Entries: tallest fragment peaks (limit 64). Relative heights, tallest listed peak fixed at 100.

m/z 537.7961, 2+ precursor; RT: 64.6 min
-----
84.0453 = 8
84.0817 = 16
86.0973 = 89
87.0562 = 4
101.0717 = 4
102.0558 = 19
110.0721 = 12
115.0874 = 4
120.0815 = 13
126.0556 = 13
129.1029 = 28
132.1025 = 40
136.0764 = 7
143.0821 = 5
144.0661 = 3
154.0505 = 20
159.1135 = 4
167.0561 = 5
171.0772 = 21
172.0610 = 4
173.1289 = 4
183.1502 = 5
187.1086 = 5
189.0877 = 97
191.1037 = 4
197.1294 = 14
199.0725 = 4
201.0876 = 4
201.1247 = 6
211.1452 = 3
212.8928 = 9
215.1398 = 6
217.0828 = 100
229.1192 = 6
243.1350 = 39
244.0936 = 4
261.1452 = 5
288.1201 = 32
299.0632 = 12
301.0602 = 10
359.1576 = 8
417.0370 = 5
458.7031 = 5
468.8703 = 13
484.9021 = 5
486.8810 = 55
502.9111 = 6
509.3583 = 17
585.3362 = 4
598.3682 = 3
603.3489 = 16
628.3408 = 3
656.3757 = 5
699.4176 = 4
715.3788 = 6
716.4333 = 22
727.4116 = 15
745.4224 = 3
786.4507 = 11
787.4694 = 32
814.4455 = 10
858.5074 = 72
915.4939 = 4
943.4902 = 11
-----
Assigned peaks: 84.0453 is imm(E-H2O), 86.0973 is imm(L/I), 102.0558 is imm(E), 115.0874 is int(AA-CO), 132.1025 is y(1), 143.0821 is int(AA), 159.1135 is int(SV-CO), 187.1086 is int(SV), 189.0877 is a(2), 199.0725 is b(2)-H2O, 201.0876 is int(EA), 201.1247 is int(VE-CO), 217.0828 is b(2), 229.1192 is int(VE), 243.1350 is y(2)-H2O, 261.1452 is y(2), 288.1201 is b(3), 359.1576 is b(4), 585.3362 is y(5)-H2O, 603.3489 is y(5), 628.3408 is b(6), 715.3788 is b(7), 716.4333 is y(6), 786.4507 is a(8), 787.4694 is y(7), 814.4455 is b(8), 858.5074 is y(8), 915.4939 is a(9), 943.4902 is b(9)
Likeliest peptide: SEAAIRSVEL, 99%
Mods: none
Calculated monoisotopic mass: 1073.5717 Da
Precursor error: +5.5 ppm
From protein: Vacuolar protein sorting-associated protein 26C (VPS26C, O14972)
Position in protein: 202-211
Taxon: Homo sapiens

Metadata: Organism: Homo sapiens. Sample conditions: strain: HAP1; material: cultured cells; extract: HLA class I immunopeptides (W6/32 immunoprecipitation). No protease was added before measurement. Fragment spectra were generated by HCD and measured on Q Exactive HF.